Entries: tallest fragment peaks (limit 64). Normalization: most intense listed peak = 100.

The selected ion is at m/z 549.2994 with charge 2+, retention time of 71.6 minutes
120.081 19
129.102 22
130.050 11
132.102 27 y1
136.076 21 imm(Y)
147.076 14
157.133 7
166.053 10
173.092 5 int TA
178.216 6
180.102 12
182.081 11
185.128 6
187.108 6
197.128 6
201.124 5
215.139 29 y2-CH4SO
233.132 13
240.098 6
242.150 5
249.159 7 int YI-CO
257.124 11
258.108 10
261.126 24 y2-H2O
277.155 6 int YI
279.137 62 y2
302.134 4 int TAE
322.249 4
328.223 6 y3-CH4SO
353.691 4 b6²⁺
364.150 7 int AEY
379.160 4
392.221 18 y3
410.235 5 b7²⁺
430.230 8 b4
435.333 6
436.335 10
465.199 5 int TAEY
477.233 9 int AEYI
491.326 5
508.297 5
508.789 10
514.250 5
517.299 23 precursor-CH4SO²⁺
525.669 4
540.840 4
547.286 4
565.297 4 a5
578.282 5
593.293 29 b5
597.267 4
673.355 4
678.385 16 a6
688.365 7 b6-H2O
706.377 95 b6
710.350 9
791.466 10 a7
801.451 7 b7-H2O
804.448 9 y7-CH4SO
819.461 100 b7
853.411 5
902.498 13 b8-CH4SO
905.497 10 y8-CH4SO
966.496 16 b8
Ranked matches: {"KTAEYILM[Oxidation]L": "99%"}
Molecular formula: C50H84N10O15S | Monoisotopic mass: 1096.5838 Da | Precursor error: +0.4 ppm | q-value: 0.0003 | Protein: Carbohydrate-responsive element-binding protein (MLXIPL, Q9NP71) | Protein positions: 695-703 | Organism: Homo sapiens | Precursor neutral mass: 1096.584 Da | Residues whose order the peaks leave open: K1-E4

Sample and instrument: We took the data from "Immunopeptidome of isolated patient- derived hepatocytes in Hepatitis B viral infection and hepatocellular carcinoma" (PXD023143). The sample under study is from Homo sapiens. Sample conditions: extract: HLA-I bound peptides (immunoprecipitation). Take into account that no protease digestion was applied to these peptides. MS/MS on Orbitrap Fusion Lumos, fragmentation by HCD.